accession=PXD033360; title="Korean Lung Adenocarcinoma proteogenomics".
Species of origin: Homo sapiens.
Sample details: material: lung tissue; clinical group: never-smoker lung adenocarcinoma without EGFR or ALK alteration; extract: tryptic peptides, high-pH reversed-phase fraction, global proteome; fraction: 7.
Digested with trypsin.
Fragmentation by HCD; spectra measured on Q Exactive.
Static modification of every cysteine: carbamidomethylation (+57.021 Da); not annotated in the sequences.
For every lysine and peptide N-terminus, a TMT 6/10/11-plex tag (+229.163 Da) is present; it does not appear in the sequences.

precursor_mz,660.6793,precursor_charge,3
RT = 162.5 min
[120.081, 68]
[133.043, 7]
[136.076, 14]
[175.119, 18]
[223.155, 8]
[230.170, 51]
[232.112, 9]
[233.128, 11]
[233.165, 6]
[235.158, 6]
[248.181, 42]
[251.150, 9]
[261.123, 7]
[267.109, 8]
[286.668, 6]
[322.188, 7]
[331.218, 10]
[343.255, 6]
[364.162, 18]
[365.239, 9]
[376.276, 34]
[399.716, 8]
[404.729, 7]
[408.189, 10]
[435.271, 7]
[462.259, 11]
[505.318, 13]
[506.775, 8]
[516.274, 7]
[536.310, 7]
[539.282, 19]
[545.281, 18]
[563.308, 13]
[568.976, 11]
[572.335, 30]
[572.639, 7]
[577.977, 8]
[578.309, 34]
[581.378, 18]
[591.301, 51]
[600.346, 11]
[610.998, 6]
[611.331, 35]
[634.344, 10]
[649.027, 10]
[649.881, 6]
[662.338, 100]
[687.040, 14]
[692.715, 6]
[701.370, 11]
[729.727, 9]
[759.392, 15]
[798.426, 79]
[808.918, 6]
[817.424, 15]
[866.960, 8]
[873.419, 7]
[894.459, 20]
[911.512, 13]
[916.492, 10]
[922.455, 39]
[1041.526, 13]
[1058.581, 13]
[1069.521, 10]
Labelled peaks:
175.119	y1
322.188	y2
435.271	y3
572.335	y4
286.668	y4++
701.370	y5
798.426	y6
399.716	y6++
911.512	y7
1058.581	y8
611.331	y9++
331.218	b1
462.259	b2
591.301	b3
662.338	b4
759.392	b5
922.455	b6
1069.521	b7
894.459	b13-H2O++
563.308	a3
634.344	a4
1041.526	a7
223.155	int(HI-CO)
233.128	int(PY-CO)
251.150	int(HI)
261.123	int(PY)
267.109	int(EH)
364.162	int(PEH)
408.189	int(PYF)
120.081	immonium F
136.076	immonium Y
230.170	cleaved tag
Potential peptides:
  TMEAPYFLPEHIFR 0.99
Theoretical neutral mass: 1979.0178 Da; Precursor mass error: -0.9 ppm; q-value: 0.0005; Source protein: Protein EFR3 homolog A (EFR3A, Q14156); Position in protein: 629-642; Species: Homo sapiens; Observed mass: 1979.016 Da; Order taken from the database: none